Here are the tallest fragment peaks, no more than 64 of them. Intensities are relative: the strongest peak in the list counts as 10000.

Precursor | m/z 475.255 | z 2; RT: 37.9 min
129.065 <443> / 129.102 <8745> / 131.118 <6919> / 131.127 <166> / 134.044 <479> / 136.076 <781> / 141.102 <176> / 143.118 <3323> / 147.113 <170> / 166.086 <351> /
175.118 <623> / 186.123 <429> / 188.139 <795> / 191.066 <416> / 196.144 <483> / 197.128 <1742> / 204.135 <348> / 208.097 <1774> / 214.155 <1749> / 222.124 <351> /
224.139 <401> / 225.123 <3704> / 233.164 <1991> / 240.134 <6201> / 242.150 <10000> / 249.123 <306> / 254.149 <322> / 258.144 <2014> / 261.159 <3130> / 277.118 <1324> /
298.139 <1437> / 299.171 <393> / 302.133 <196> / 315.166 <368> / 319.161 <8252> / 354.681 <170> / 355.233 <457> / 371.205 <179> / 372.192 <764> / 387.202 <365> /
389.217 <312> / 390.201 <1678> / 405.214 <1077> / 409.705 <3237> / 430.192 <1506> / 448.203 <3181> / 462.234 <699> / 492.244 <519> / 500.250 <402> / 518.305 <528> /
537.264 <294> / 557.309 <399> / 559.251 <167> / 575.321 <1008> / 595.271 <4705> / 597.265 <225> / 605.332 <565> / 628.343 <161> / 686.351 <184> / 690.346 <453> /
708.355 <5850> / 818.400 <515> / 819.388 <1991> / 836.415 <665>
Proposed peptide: IQIFEKGD (almost certain)
Mods: none
Monoisotopic mass: 948.4916 Da
Matched intensity: 68%
Bonds covered: 7 of 7
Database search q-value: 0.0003
Protein match: Gamma-crystallin S (CRYGS, P22914)
Protein's organism: Homo sapiens
Observed mass: 948.495 Da
Order not shown by the fragments: none
Peaks accounted for:
129.065 <443> = unknown / 129.102 <8745> = unknown / 131.118 <6919> = unknown / 131.127 <166> = unknown / 134.044 <479> = y1+ / 136.076 <781> = unknown / 141.102 <176> = unknown / 143.118 <3323> = unknown / 147.113 <170> = unknown / 166.086 <351> = unknown /
175.118 <623> = unknown / 186.123 <429> = int KG / 188.139 <795> = unknown / 191.066 <416> = y2+ / 196.144 <483> = unknown / 197.128 <1742> = unknown / 204.135 <348> = unknown / 208.097 <1774> = unknown / 214.155 <1749> = a2+ / 222.124 <351> = unknown /
224.139 <401> = b2-H2O+ / 225.123 <3704> = b2-NH3+ / 233.164 <1991> = int IF-CO / 240.134 <6201> = int EK-H2O / 242.150 <10000> = b2+ / 249.123 <306> = int FE-CO / 254.149 <322> = unknown / 258.144 <2014> = int EK / 261.159 <3130> = int IF / 277.118 <1324> = int FE /
298.139 <1437> = y5++ / 299.171 <393> = unknown / 302.133 <196> = y3-NH3+ / 315.166 <368> = int EKG / 319.161 <8252> = y3+ / 354.681 <170> = y6++ / 355.233 <457> = b3+ / 371.205 <179> = unknown / 372.192 <764> = int IFE-H2O / 387.202 <365> = int FEK-H2O /
389.217 <312> = int QIF / 390.201 <1678> = int IFE / 405.214 <1077> = int FEK / 409.705 <3237> = y7-H2O++ / 430.192 <1506> = y4-H2O+ / 448.203 <3181> = y4+ / 462.234 <699> = int FEKG / 492.244 <519> = unknown / 500.250 <402> = unknown / 518.305 <528> = unknown /
537.264 <294> = unknown / 557.309 <399> = unknown / 559.251 <167> = unknown / 575.321 <1008> = unknown / 595.271 <4705> = y5+ / 597.265 <225> = unknown / 605.332 <565> = unknown / 628.343 <161> = unknown / 686.351 <184> = unknown / 690.346 <453> = y6-H2O+ /
708.355 <5850> = y6+ / 818.400 <515> = y7-H2O+ / 819.388 <1991> = y7-NH3+ / 836.415 <665> = y7+

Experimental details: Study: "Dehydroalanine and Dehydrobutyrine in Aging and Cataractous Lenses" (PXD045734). The sample under study is from Homo sapiens. Recorded for this sample: material: lens fiber cells; extract: urea-insoluble fraction; lens region: inner nucleus. The enzyme used for digestion was trypsin. Instrument and fragmentation method: Q Exactive, HCD.